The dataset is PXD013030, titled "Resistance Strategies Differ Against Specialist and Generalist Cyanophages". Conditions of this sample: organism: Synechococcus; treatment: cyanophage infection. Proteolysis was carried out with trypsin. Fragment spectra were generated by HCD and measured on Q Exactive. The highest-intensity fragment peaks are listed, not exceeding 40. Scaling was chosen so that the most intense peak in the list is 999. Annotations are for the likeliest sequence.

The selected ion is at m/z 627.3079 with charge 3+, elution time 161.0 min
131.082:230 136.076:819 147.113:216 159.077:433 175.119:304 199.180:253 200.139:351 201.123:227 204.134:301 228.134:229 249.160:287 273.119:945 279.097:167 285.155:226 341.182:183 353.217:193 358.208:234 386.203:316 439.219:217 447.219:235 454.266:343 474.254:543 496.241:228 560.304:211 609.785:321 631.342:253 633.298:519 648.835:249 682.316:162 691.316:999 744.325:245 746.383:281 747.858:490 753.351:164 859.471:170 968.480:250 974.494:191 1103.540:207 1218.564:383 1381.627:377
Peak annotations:
131.08,a2
136.08,imm Y
147.11,y1
159.08,b2
200.14,NL-28 internal
228.13,NL internal
273.12,b3
279.10,YD internal
285.16,GNL internal
358.21,a4
386.20,b4
439.22,y3
609.79,y9^2
633.30,y4
682.32,y10-18^2
691.32,y10^2
746.38,y5
747.86,y11^2
859.47,y6
974.49,y7
1103.54,y8
1218.56,y9
1381.63,y10
Leading candidate: TGNLLYDEDLLH[Carbamidomethyl]YEK, toss-up, 50%; or TGNLLYDEDLLHYE[Carbamidomethyl]K, long shot, 15%; or TGNLLYDEDLLHYEK[Carbamidomethyl], long shot, 10%